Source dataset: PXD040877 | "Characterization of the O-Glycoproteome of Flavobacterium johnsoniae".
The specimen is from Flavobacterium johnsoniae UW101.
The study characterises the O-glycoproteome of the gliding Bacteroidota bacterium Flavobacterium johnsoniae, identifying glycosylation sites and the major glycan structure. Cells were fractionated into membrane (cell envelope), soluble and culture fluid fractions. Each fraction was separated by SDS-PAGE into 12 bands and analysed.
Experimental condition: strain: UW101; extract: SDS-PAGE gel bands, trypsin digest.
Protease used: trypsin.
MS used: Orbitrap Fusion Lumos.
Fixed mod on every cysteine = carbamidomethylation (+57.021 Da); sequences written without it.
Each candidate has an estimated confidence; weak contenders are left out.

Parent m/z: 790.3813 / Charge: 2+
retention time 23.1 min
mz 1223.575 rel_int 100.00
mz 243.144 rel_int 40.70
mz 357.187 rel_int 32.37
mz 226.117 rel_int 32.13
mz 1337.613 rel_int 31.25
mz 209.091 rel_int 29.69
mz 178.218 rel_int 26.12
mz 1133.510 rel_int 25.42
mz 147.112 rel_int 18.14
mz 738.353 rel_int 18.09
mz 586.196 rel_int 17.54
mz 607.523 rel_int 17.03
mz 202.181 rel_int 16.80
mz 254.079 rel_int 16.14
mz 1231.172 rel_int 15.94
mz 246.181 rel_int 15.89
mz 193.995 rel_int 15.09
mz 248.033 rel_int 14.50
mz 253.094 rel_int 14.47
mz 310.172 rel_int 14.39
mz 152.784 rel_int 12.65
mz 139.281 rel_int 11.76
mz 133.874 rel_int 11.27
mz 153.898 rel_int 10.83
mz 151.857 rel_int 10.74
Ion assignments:
147.11  y(1)
310.17  y(2)
1223.58  y(10)
1337.61  y(11)
243.14  b(2)
357.19  b(3)
226.12  b(2)-NH3
Proposed sequence: NKNPETEQESLYK, 90%
PTMs: none | Calculated monoisotopic mass: 1578.7526 Da | Error: -2.9 ppm | Cleavages seen: 4 of 12 | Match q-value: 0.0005 | From protein: N-acetylmuramic acid 6-phosphate etherase (murQ, A5FAF8) | Residues: 3-15 | Species: Flavobacterium johnsoniae | Observed mass: 1578.748 Da